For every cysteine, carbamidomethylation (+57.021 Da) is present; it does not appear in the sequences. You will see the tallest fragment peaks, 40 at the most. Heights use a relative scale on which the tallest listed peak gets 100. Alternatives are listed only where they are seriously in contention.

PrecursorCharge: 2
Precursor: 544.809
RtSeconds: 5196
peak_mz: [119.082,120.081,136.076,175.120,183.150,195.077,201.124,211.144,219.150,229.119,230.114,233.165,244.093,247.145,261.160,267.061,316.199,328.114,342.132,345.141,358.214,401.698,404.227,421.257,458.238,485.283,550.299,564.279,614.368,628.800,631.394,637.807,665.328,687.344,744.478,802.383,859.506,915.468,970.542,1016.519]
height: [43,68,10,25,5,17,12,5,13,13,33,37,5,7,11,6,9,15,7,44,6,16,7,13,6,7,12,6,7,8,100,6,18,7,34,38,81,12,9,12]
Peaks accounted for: 175.12 y(1) | 421.26 y(3) | 631.39 y(5) | 316.20 y(5)^2+ | 744.48 y(6) | 859.51 y(7) | 230.11 b(2) | 345.14 b(3) | 404.23 y(3)-NH3 | 614.37 y(5)-NH3 | 970.54 y(8)-NH3 | 485.28 y(8)-H2O^2+ | 328.11 b(3)-NH3 | 183.15 internal-LP-CO | 201.12 internal-DL-CO | 211.14 internal-LP | 219.15 internal-FV-CO | 229.12 internal-DL | 244.09 internal-QD | 247.15 internal-FV | 358.21 internal-PIF | 120.08 Imm-F
Best candidate: TQDLPIFVR
ID confidence: 0.99
Molecular formula: C50H81N13O14; Theoretical neutral mass: 1087.6026 Da; Intensity explained: 65%; Bond coverage: 5 of 8; Precursor neutral mass: 1087.603 Da; Order not fixed by the main ion series: T1-Q2, P5-I6, F7-V8
Likely also present: LFVEETIHDEFVR (3+), giving 261.16 b(2) | 550.30 y(4) | 665.33 y(5) | 802.38 y(6) | 915.47 y(7) | 1016.52 y(8)

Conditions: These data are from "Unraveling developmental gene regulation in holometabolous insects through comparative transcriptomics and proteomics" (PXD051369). Sample origin: Bombyx mori. Sample details: material: whole animal; time: pupa, day 3 post-pupation; stage: pupa. Proteins were subjected to digestion with trypsin. Spectra from Orbitrap Exploris 480, fragmentation method HCD.